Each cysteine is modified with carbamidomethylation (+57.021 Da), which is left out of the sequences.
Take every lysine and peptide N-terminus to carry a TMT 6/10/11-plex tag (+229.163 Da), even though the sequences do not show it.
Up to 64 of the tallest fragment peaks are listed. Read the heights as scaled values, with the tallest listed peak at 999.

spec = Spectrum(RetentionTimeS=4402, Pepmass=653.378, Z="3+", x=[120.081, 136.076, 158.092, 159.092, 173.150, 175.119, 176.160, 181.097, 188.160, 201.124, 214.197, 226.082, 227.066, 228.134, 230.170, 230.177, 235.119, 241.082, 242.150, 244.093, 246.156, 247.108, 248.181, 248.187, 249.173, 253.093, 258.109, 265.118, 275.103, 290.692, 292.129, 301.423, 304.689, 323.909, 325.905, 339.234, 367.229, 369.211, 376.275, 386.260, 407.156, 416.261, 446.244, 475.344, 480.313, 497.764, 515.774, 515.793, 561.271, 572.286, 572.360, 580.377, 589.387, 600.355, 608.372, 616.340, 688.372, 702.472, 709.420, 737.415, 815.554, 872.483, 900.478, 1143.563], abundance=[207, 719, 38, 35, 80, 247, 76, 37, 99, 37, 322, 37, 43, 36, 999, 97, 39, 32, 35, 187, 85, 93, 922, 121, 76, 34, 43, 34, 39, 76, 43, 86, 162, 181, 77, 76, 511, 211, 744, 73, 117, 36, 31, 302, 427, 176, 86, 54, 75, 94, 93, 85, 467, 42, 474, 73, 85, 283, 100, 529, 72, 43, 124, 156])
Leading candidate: HLQEYQDLLNVK
Certainty: high, 99%
Modifications: only the fixed ones
Formula: C83[13C]8H146N20[15N]2O25
Calculated monoisotopic mass: 1957.1039 Da
Explained intensity: 64%
Source protein: Glial fibrillary acidic protein (Gfap, P03995)
Location: 342-353
Protein's organism: Mus musculus
Order taken from the database: Q6-D7
Assignments: 136.08 [immonium Y] | 228.13 [internal LN] | 230.17 [intact tag] | 242.15 [internal LQ] | 244.09 [internal QD] | 258.11 [internal QE] | 292.13 [internal YQ] | 304.69 [b3^2+] | 339.23 [a1] | 367.23 [b1] | 369.21 [b4^2+] | 376.28 [y1] | 407.16 [internal YQD] | 475.34 [y2] | 480.31 [b2] | 572.29 [b7^2+] | 572.36 [y3-NH3] | 580.38 [a3] | 589.39 [y3] | 608.37 [b3] | 702.47 [y4] | 709.42 [a4] | 737.42 [b4] | 815.55 [y5] | 872.48 [a5] | 900.48 [b5] | 1143.56 [b7]

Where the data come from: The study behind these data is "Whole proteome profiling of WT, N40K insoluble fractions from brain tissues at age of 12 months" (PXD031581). The sample material stems from Mus musculus. The proteins had been digested by trypsin. Spectra were acquired by HCD fragmentation; the instrument was Q Exactive HF.